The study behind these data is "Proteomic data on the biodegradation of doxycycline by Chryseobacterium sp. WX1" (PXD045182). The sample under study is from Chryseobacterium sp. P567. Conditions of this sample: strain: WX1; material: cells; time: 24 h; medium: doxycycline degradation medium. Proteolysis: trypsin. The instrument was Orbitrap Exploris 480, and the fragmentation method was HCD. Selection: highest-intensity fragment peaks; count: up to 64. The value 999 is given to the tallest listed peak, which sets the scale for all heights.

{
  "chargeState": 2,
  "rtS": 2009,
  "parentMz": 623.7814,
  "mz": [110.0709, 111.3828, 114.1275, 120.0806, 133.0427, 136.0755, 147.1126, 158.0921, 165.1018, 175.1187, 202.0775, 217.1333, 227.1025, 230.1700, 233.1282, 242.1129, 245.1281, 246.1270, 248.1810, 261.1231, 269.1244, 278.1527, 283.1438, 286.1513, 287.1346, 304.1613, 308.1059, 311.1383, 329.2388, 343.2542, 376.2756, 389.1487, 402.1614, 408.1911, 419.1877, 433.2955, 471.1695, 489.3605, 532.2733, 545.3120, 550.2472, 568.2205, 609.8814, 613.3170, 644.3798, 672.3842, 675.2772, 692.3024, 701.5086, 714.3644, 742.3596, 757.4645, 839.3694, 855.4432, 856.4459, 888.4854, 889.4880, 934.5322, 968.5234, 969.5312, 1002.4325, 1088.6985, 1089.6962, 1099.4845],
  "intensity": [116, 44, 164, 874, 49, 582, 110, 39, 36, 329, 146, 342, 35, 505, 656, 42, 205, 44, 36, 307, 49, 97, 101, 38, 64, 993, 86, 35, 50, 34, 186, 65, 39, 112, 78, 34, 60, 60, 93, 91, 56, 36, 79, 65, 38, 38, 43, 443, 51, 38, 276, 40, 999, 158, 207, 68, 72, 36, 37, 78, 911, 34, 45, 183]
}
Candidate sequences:
1. FPYFC(cam)IDER [confident]
Molecular formula: C58H79N13O16S | Theoretical neutral mass: 1245.5488 Da | Error: -0.5 ppm | Matched intensity: 71% | Protein match: DUF3857 domain-containing protein (EU348_06140, A0A411DK98) | Residues the ladder does not order: none
Marked peaks: immonium F (120.0806); immonium C(cam) (133.0427); immonium Y (136.0755); y_1-NH3 (158.0921); y_1 (175.1187); a_2 (217.1333); internal PY-CO (233.1282); b_2 (245.1281); internal PY (261.1231); internal YF-CO (283.1438); y_2-H2O (286.1513); y_2-NH3 (287.1346); y_2 (304.1613); internal FC(cam) (308.1059); internal YF (311.1383); internal C(cam)ID (389.1487); y_3-NH3 (402.1614); b_3 (408.1911); y_3 (419.1877); internal YFC(cam) (471.1695); y_4 (532.2733); y_8++ (550.2472); internal PYFC(cam) (568.2205); y_5-NH3 (675.2772); y_5 (692.3024); y_6 (839.3694); y_7 (1002.4325); y_8 (1099.4845)